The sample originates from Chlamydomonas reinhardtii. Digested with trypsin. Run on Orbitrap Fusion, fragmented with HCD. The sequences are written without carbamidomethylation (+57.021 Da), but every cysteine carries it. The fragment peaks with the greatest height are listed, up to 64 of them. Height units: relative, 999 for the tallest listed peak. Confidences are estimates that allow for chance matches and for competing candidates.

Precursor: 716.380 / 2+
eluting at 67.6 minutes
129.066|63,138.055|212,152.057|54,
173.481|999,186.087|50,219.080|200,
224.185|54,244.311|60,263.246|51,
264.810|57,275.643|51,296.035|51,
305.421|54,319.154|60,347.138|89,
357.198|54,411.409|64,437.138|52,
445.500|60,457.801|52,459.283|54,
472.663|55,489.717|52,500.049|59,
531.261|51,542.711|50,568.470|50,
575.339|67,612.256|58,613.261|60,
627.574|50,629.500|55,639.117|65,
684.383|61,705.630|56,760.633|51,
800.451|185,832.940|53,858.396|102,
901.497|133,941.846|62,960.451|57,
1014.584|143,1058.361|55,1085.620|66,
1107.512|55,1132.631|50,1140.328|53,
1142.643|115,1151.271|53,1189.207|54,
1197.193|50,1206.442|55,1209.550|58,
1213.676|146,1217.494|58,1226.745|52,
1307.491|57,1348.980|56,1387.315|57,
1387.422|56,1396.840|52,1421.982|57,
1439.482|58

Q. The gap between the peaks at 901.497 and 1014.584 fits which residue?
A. The step is 113.087; leucine or isoleucine (L/I) has residue mass 113.084 and matches it.

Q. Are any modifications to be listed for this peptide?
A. Yes, the following: oxidation on M2.

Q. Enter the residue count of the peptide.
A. Peptide length = 14 residues.

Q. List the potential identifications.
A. AM(+15.99)AGALTPQVLESK (almost certain)

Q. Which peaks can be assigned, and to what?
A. 219.080: b(2) | 347.138: b(4) | 531.261: b(6) | 575.339: y(5) | 684.383: precursor-64^2+ | 800.451: y(7) | 901.497: y(8) | 1014.584: y(9) | 1085.620: y(10) | 1142.643: y(11) | 1213.676: y(12)

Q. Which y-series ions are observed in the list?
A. y5, y7, y8, y9, y10, y11 and y12.